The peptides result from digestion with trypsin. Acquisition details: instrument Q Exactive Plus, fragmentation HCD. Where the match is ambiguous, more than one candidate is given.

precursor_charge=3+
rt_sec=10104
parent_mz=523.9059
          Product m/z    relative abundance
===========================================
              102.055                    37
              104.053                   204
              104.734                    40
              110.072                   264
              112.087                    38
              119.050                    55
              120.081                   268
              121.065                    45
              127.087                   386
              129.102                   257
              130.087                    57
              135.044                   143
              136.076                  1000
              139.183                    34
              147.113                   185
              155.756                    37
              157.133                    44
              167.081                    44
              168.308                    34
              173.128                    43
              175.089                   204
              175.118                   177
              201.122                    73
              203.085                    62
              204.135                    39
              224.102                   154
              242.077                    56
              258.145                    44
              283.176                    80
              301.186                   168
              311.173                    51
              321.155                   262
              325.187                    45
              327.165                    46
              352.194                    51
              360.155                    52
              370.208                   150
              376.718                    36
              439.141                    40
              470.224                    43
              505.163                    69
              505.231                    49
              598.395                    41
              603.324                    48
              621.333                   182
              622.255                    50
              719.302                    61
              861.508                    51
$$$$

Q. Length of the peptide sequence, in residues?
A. It contains 15 residues.

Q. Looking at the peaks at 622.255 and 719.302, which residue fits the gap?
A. Taking the difference yields 97.047, in agreement with proline (P), residue mass 97.053.

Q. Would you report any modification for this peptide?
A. Yep: phosphorylation on S12.

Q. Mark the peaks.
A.
- 147.113: y1
- 204.135: y2
- 301.186: y3
- 622.255: y6
- 719.302: y7
- 360.155: y7++
- 203.085: b2
- 129.102: y1-H2O
- 130.087: y1-NH3
- 283.176: y3-H2O
- 370.208: y4-H3PO4
- 621.333: y7-H3PO4
- 311.173: y7-H3PO4++
- 175.089: a2
- 258.145: int(SGI)
- 104.053: immonium M
- 136.076: immonium Y

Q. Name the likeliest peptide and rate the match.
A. AMLDSGIYPPGS(ph)PGK
Match confidence: secure